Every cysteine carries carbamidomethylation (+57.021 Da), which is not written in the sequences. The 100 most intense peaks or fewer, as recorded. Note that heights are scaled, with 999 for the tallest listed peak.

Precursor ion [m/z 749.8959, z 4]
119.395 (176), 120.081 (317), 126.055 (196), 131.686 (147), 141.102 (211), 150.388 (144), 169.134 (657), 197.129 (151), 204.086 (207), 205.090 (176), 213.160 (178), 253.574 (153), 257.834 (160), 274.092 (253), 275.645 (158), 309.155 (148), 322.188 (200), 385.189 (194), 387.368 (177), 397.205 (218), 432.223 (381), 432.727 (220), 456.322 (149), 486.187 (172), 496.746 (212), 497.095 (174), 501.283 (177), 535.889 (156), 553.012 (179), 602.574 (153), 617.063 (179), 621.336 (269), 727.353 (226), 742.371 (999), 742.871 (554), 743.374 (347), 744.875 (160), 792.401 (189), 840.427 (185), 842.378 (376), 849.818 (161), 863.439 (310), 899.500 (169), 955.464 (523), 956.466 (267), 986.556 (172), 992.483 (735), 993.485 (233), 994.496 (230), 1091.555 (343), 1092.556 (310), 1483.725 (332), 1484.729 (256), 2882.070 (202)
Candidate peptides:
1. HIADLAGNAEVILPVPAFNVIN[+0.9840]GGSHAGNK [fairly high]
Modifications: deamidation on N22
Calculated monoisotopic mass: 2995.5516 Da
Matched intensity: 65%
Backbone bonds with an ion: 11 of 29
Marked peaks: Imm-F at 120.081, int PV-28 at 169.134, int PV at 197.129, int VI at 213.160, b3 at 322.188, b9^2 at 432.223, b9^2 isotope at 432.727, b10^2 at 496.746, b6 at 621.336, y8 at 727.353, y15^2 at 742.371, y15^2 isotope at 742.871, y15^2 2nd isotope at 743.374, b8 at 792.401, y17^2 at 840.427, y9 at 842.378, b9 at 863.439, y10 at 955.464, y10 isotope at 956.466, b10 at 992.483, b10 isotope at 993.485, b10 2nd isotope at 994.496, b11 at 1091.555, b11 isotope at 1092.556, y15 at 1483.725, y15 isotope at 1484.729

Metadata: The sample was digested using trypsin. MS used: Q Exactive.